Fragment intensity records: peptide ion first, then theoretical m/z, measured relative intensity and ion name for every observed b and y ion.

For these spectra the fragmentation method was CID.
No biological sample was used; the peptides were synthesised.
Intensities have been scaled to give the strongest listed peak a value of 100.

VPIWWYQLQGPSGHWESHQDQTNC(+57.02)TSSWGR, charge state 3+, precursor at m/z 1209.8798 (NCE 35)
<peaks>
Masse 418.220, Int. 2 = y3
Masse 484.206, Int. 2 = y8(2+)
Masse 496.292, Int. 7 = b4
Masse 505.252, Int. 5 = y4
Masse 534.730, Int. 1 = y9(2+)
Masse 592.284, Int. 9 = y5
Masse 598.759, Int. 2 = y10(2+)
Masse 656.273, Int. 3 = y11(2+)
Masse 682.371, Int. 12 = b5
Masse 693.331, Int. 11 = y6
Masse 720.302, Int. 4 = y12(2+)
Masse 788.831, Int. 6 = y13(2+)
Masse 825.415, Int. 3 = b14(2+)
Masse 832.348, Int. 18 = y14(2+)
Masse 845.434, Int. 12 = b6
Masse 853.362, Int. 11 = y7
Masse 896.869, Int. 4 = y15(2+)
Masse 918.454, Int. 5 = b15(2+)
Masse 967.405, Int. 20 = y8
Masse 973.493, Int. 15 = b7
Masse 982.976, Int. 5 = b16(2+)
Masse 989.908, Int. 15 = y16(2+)
Masse 1026.492, Int. 4 = b17(2+)
Masse 1058.438, Int. 23 = y17(2+)
Masse 1068.453, Int. 17 = y9
Masse 1086.577, Int. 33 = b8
Masse 1095.021, Int. 20 = b18(2+)
Masse 1130.465, Int. 9 = y19(2+)
Masse 1159.051, Int. 15 = b19(2+)
Masse 1178.991, Int. 36 = y20(2+)
Masse 1196.511, Int. 33 = y10
Masse 1214.636, Int. 4 = b9
Masse 1271.657, Int. 19 = b10
Masse 1280.593, Int. 7 = b21(2+)
Masse 1311.538, Int. 25 = y11
Masse 1328.073, Int. 50 = y23(2+)
Masse 1331.117, Int. 6 = b22(2+)
Masse 1368.710, Int. 5 = b11
Masse 1388.139, Int. 10 = b23(2+)
Masse 1392.102, Int. 28 = y24(2+)
Masse 1439.597, Int. 24 = y12
Masse 1455.742, Int. 6 = b12
Masse 1468.154, Int. 4 = b24(2+)
Masse 1473.634, Int. 100 = y25(2+)
Masse 1512.763, Int. 5 = b13
Masse 1518.678, Int. 7 = b25(2+)
Masse 1562.194, Int. 6 = b26(2+)
Masse 1566.674, Int. 76 = y26(2+)
Masse 1576.656, Int. 9 = y13
Masse 1605.710, Int. 4 = b27(2+)
Masse 1649.822, Int. 8 = b14
Masse 1659.713, Int. 52 = y27(2+)
Masse 1663.688, Int. 20 = y14
Masse 1698.749, Int. 9 = b28(2+)
Masse 1716.255, Int. 21 = y28(2+)
Masse 1727.260, Int. 3 = b29(2+)
Masse 1764.782, Int. 2 = y29(2+)
Masse 1792.730, Int. 7 = y15
Masse 1835.902, Int. 3 = b15
Masse 1964.944, Int. 5 = b16
Masse 1978.810, Int. 6 = y16
</peaks>

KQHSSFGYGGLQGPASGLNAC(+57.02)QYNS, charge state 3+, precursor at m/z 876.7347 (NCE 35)
<peaks>
Masse 358.180, Int. 3 = b6(2+)
Masse 383.156, Int. 5 = y3
Masse 386.690, Int. 2 = b7(2+)
Masse 394.220, Int. 5 = b3
Masse 468.222, Int. 10 = b8(2+)
Masse 481.252, Int. 2 = b4
Masse 496.733, Int. 5 = b9(2+)
Masse 511.215, Int. 4 = y4
Masse 525.244, Int. 4 = b10(2+)
Masse 568.284, Int. 5 = b5
Masse 581.786, Int. 18 = b11(2+)
Masse 645.815, Int. 100 = b12(2+)
Masse 671.245, Int. 13 = y5
Masse 674.326, Int. 34 = b13(2+)
Masse 715.352, Int. 8 = b6
Masse 722.852, Int. 4 = b14(2+)
Masse 742.282, Int. 9 = y6
Masse 758.371, Int. 32 = b15(2+)
Masse 772.374, Int. 37 = b7
Masse 801.887, Int. 40 = b16(2+)
Masse 830.397, Int. 16 = b17(2+)
Masse 856.325, Int. 19 = y7
Masse 886.939, Int. 17 = b18(2+)
Masse 935.437, Int. 8 = b8
Masse 943.961, Int. 21 = b19(2+)
Masse 969.409, Int. 4 = y8
Masse 979.479, Int. 31 = b20(2+)
Masse 992.458, Int. 4 = b9
Masse 1026.431, Int. 9 = y9
Masse 1049.480, Int. 5 = b10
Masse 1059.495, Int. 25 = b21(2+)
Masse 1113.463, Int. 10 = y10
Masse 1123.524, Int. 68 = b22(2+)
Masse 1162.564, Int. 4 = b11
Masse 1184.500, Int. 2 = y11
Masse 1205.056, Int. 74 = b23(2+)
Masse 1250.551, Int. 2 = y24(2+)
Masse 1262.077, Int. 5 = b24(2+)
Masse 1281.553, Int. 8 = y12
Masse 1290.623, Int. 4 = b12
Masse 1338.574, Int. 24 = y13
Masse 1347.644, Int. 2 = b13
Masse 1466.633, Int. 6 = y14
</peaks>

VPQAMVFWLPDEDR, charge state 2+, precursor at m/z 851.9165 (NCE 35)
<peaks>
Masse 290.146, Int. 3 = y2
Masse 325.187, Int. 2 = b3
Masse 396.224, Int. 5 = b4
Masse 419.188, Int. 8 = y3
Masse 527.265, Int. 21 = b5
Masse 534.215, Int. 2 = y4
Masse 588.788, Int. 4 = y9(2+)
Masse 626.333, Int. 27 = b6
Masse 631.268, Int. 100 = y5
Masse 744.352, Int. 57 = y6
Masse 753.856, Int. 3 = y12(2+)
Masse 773.401, Int. 21 = b7
Masse 802.382, Int. 35 = y13(2+)
Masse 930.432, Int. 49 = y7
Masse 959.481, Int. 26 = b8
Masse 1072.565, Int. 49 = b9
Masse 1077.500, Int. 71 = y8
Masse 1176.568, Int. 33 = y9
Masse 1284.645, Int. 2 = b11
Masse 1307.609, Int. 15 = y10
Masse 1378.646, Int. 8 = y11
Masse 1413.687, Int. 2 = b12
Masse 1506.705, Int. 4 = y12
Masse 1528.714, Int. 2 = b13
</peaks>

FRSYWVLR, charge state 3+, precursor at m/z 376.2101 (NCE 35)
<peaks>
Masse 144.605, Int. 1 = y2(2+)
Masse 175.119, Int. 6 = y1
Masse 194.139, Int. 14 = y3(2+)
Masse 277.640, Int. 7 = b4(2+)
Masse 287.179, Int. 26 = y4(2+)
Masse 288.203, Int. 87 = y2
Masse 304.177, Int. 6 = b2
Masse 368.711, Int. 1 = y5(2+)
Masse 370.679, Int. 35 = b5(2+)
Masse 387.271, Int. 100 = y3
Masse 391.209, Int. 2 = b3
Masse 412.227, Int. 2 = y6(2+)
Masse 420.214, Int. 56 = b6(2+)
Masse 476.756, Int. 2 = b7(2+)
Masse 490.277, Int. 4 = y7(2+)
Masse 554.272, Int. 43 = b4
Masse 573.351, Int. 17 = y4
Masse 740.352, Int. 19 = b5
Masse 839.420, Int. 1 = b6
</peaks>